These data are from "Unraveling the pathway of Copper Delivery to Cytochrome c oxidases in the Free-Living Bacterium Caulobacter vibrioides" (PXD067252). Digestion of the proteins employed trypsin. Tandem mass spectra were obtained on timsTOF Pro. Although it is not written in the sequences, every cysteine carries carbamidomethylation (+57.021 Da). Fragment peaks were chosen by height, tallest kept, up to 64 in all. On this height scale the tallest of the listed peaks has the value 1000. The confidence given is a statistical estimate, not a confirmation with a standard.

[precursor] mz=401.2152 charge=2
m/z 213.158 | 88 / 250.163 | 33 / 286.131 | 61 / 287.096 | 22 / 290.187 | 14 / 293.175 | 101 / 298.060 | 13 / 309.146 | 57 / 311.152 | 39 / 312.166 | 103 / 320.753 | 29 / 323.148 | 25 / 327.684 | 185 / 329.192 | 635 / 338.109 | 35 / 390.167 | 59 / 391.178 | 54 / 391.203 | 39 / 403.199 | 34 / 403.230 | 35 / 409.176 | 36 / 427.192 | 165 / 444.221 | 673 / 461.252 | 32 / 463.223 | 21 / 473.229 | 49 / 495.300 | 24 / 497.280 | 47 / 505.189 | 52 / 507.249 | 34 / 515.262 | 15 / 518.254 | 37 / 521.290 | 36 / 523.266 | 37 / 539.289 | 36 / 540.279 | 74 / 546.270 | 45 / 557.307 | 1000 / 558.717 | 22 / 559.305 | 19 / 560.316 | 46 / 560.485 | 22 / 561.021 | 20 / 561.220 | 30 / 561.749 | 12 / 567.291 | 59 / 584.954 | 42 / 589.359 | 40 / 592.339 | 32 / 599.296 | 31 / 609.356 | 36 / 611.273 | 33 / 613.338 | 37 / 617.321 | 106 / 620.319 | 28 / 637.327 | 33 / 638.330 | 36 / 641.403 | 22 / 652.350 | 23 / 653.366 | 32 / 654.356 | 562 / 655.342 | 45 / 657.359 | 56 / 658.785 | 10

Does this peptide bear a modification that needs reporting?
No modifications to list.

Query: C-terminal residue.
It is arginine (R).

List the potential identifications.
{"FPIDGPR": "secure, 99%"}

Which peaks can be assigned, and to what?
312.166  y(3)-17
327.684  y(6)^2
329.192  y(3)
427.192  y(4)-17
444.221  y(4)
539.289  y(5)-18
540.279  y(5)-17
557.307  y(5)
637.327  y(6)-17
654.356  y(6)

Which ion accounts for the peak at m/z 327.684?
The ion observed at m/z 327.684 is y(6)^2. It represents the last 6 residues (PIDGPR), charge 2+.

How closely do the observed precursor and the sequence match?
That is an error of -2.8 ppm, since the calculated m/z is 401.2163.

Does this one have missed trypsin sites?
No missed sites.